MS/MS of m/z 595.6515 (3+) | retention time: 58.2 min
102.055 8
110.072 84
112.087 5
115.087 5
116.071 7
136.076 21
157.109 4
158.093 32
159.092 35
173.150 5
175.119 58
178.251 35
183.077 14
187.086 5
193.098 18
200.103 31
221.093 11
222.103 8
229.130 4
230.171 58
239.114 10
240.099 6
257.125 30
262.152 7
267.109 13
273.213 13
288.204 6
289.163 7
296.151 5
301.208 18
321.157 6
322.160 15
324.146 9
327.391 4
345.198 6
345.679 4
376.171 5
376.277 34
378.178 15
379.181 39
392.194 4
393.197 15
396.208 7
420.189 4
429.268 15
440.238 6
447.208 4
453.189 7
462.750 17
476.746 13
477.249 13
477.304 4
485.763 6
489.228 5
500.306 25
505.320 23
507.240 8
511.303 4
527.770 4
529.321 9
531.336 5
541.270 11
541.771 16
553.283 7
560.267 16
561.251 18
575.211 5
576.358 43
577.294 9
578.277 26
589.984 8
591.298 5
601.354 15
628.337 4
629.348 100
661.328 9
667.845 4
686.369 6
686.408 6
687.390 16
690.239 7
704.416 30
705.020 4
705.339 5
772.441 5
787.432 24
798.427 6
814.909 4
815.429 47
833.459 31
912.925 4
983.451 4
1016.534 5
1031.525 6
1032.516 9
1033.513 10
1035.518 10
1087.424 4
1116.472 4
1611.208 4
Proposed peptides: {"(+229.16)-AQAEWHEQAQ(+0.98)K(+229.16)": "almost certain, 99%"}
Elemental formula: C73[13C]8H123N19[15N]2O24 | Error: +3.8 ppm | Explained intensity: 47% | Backbone bonds with an ion: 10 of 10 | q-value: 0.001 | Source protein: Major membrane immunogen, membrane-anchored lipoprotein (Dhaf_1503, B8FP30) | Position in protein: 105-115 | Residues the ladder does not order: none
Matched peaks: 102.06 (imm(E)); 110.07 (imm(H)); 159.09 (imm(W)); 230.17 (cleaved tag); 273.21 (a1); 301.21 (b1); 376.28 (y1); 429.27 (b2); 453.19 (int(EWH)); 476.75 (b6(2+)); 477.25 (y6-NH3(2+)); 485.76 (y6(2+)); 500.31 (b3); 505.32 (y2); 541.27 (b7(2+)); 576.36 (y3); 601.35 (a4); 629.35 (b4); 686.41 (y4-H2O); 687.39 (y4-NH3); 704.42 (y4); 705.34 (b10(2+)); 787.43 (a5); 815.43 (b5); 833.46 (y5)

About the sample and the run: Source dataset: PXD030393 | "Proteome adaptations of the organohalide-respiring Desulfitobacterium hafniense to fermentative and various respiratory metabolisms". The sample material stems from Desulfitobacterium hafniense DCB-2. Sample details: strain: DCB-2; material: cells; extract: OFF-Gel peptide fraction; fraction: 01. Digestion of the proteins employed trypsin. The fragmentation method was HCD, and the measurements were made on Orbitrap Fusion Lumos.